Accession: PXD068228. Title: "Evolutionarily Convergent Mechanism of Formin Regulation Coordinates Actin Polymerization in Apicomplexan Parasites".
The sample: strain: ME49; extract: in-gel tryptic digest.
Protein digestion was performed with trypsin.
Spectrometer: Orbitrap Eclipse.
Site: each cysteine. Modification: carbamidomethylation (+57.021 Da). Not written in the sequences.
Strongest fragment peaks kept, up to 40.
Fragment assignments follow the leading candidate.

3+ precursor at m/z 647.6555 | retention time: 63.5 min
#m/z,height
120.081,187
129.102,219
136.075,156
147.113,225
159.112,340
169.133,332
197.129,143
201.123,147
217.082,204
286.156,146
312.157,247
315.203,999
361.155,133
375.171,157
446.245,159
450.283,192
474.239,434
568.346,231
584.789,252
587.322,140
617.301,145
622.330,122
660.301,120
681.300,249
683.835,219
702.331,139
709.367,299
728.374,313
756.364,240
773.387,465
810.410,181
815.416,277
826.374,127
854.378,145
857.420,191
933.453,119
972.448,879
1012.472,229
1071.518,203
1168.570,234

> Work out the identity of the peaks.
y1-H2O (129.102), y1 (147.113), b2-CH4SO (197.129), y2-NH3 (201.123), internal PVD (312.157), y3 (315.203), internal M(+15.99)NV (361.155), b3 (375.171), a4 (446.245), b4 (474.239), y6 (568.346), y11²⁺ (584.789), b5 (587.322), y7 (728.374), b7-NH3 (756.364), b7 (773.387), y8 (857.420), y9 (972.448), y10 (1071.518), y11 (1168.570)

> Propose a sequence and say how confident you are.
IM(+15.99)NVIGEPVDECGPVPAK
Match confidence: almost certain
Other candidates: none

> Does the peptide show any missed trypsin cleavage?
Count: 0.

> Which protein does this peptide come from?
ATP synthase subunit beta (ATPB, A0A125YYY5), residues 165 to 182.

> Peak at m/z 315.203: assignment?
What appears at m/z 315.203 is y3, namely the last 3 residues (PAK), charge 1+.

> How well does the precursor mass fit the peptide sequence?
The deviation from the calculated m/z of 647.6534 is +3.3 ppm.